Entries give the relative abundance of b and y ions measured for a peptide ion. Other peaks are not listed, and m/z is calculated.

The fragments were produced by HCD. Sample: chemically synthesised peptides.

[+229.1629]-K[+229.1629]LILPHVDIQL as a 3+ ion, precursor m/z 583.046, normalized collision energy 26
132.102 / 5 y1
260.160 / 32 y2
294.218 / 3 b1^2
373.245 / 8 y3
407.302 / 11 b3^2
463.844 / 24 b4^2
512.370 / 8 b5^2
580.900 / 76 b6^2
630.434 / 30 b7^2
687.947 / 100 b8^2
744.489 / 57 b9^2
808.519 / 5 b10^2
926.680 / 8 b4

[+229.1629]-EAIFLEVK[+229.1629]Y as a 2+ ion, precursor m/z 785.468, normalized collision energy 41
359.213 / 65 b1
430.250 / 100 b2
539.339 / 37 y2
543.334 / 82 b3
638.407 / 27 y3
690.402 / 77 b4
694.931 / 4 b8^2
767.450 / 20 y4
803.486 / 36 b5
880.534 / 18 y5
932.529 / 57 b6
1027.603 / 20 y6
1031.597 / 14 b7
1140.687 / 5 y7
1211.724 / 4 y8

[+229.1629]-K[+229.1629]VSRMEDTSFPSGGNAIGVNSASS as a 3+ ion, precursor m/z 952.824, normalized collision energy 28
193.082 / 9 y2
264.119 / 6 y3
465.194 / 12 y5
621.284 / 9 y7
652.873 / 24 b7^2
734.368 / 12 y8
746.913 / 18 b9^2
820.448 / 82 b10^2
912.490 / 24 b12^2
941.001 / 6 b13^2
969.511 / 9 b14^2
1026.533 / 36 b15^2
1062.051 / 82 b16^2
1118.594 / 100 b17^2
1147.104 / 64 b18^2
1196.638 / 55 b19^2
1217.576 / 12 y14
1253.660 / 12 b20^2
1297.176 / 3 b21^2
1304.740 / 6 b7
1332.694 / 6 b22^2

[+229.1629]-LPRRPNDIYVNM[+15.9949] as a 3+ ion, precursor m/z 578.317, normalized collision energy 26
166.053 / 33 y1
280.096 / 26 y2
376.758 / 4 b4^2
379.165 / 5 y3
482.306 / 2 b6^2
539.820 / 86 b7^2
542.228 / 4 y4
596.362 / 11 b8^2
655.312 / 15 y5
677.893 / 40 b9^2
727.427 / 70 b10^2
784.449 / 100 b11^2

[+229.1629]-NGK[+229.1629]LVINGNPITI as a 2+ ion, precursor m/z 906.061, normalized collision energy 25
233.150 / 3 y2
344.213 / 2 b1
443.286 / 20 y4
542.368 / 4 b6^2
599.390 / 5 b7^2
627.900 / 3 b8^2
684.922 / 46 b9^2
728.394 / 3 y7
733.448 / 14 b10^2
789.990 / 100 b11^2
840.514 / 67 b12^2
871.577 / 2 b4
970.645 / 3 b5
1083.729 / 5 b6
1197.772 / 2 b7
1368.836 / 11 b9

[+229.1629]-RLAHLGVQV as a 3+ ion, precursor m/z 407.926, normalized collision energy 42
118.086 / 13 y1
193.639 / 4 b1^2
250.181 / 1 b2^2
285.700 / 7 b3^2
345.213 / 2 y3
354.229 / 100 b4^2
386.271 / 6 b1
410.771 / 20 b5^2
439.282 / 52 b6^2
488.816 / 1 b7^2
499.355 / 2 b2
570.393 / 11 b3
707.451 / 12 b4
877.557 / 2 b6

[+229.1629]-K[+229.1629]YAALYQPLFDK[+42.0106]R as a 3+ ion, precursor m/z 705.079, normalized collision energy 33
175.119 / 9 y1
294.218 / 5 b1^2
345.224 / 99 y2
375.749 / 8 b2^2
409.232 / 14 y6^2
411.268 / 25 b3^2
446.786 / 46 b4^2
460.251 / 5 y3
503.328 / 67 b5^2
584.860 / 56 b6^2
587.428 / 3 b1
607.320 / 12 y4
648.889 / 100 b7^2
697.416 / 2 b8^2
720.404 / 7 y5
750.491 / 1 b2
753.958 / 7 b9^2
817.457 / 69 y6
821.529 / 3 b3
827.492 / 1 b10^2
885.006 / 11 b11^2
892.566 / 7 b4
945.515 / 9 y7
970.058 / 1 b12^2
1005.650 / 9 b5
1108.579 / 9 y8
1168.713 / 7 b6
1221.663 / 2 y9
1292.700 / 2 y10
1296.772 / 6 b7
1363.737 / 1 y11

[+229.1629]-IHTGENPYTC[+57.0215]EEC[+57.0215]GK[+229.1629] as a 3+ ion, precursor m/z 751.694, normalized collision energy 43
240.660 / 11 b2^2
291.184 / 16 b3^2
297.168 / 2 y3^2
319.695 / 18 b4^2
343.254 / 52 b1
376.276 / 27 y1
384.216 / 38 b5^2
433.297 / 63 y2
441.238 / 100 b6^2
480.313 / 64 b2
489.764 / 30 b7^2
571.296 / 1 b8^2
581.361 / 20 b3
593.328 / 53 y3
621.819 / 1 b9^2
638.382 / 14 b4
722.370 / 30 y4
767.425 / 25 b5
851.413 / 15 y5
881.468 / 49 b6
978.521 / 3 b7
1011.444 / 12 y6
1112.491 / 11 y7
1141.584 / 1 b8
1275.555 / 2 y8